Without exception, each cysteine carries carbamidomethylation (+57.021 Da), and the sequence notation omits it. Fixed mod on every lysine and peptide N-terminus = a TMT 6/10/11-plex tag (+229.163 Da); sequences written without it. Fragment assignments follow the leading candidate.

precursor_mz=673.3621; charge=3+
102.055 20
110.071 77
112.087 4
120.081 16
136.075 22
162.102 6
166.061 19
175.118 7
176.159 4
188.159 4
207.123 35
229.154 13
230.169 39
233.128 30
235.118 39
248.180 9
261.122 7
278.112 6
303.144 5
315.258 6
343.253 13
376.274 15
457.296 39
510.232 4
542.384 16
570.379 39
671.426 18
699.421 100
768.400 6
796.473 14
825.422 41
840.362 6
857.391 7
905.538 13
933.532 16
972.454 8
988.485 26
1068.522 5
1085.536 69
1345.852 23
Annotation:
102.055,Imm-E
110.071,Imm-H
112.087,Imm-R-NH3
136.075,Imm-Y
207.123,internal PH-CO
229.154,y2
230.169,whole tag
233.128,internal PY-CO
235.118,internal PH
261.122,internal PY
278.112,internal YGG
315.258,a1
343.253,b1
457.296,b2
542.384,a3
570.379,b3
671.426,a4
699.421,b4
768.400,y6
796.473,b5
825.422,y7
905.538,a6
933.532,b6
988.485,y8
1085.536,y9
Interpretation: LNLEPHPYGGYYRPL (0.99)
Modifications: only the fixed ones | Elemental formula: C93[13C]4H141N22[15N]O24 | Calculated monoisotopic mass: 2017.0624 Da | Precursor mass error: +1.0 ppm | Backbone bonds with an ion: 10 of 14 | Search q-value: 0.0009 | Organism: Nematostella vectensis | Order taken from the database: G10-R13, P14-L15

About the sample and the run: The sample is from Nematostella vectensis. Sample conditions: material: decellularized mesoglea (extracellular matrix). Enzyme used for proteolysis: trypsin. For these measurements the instrument was Q Exactive.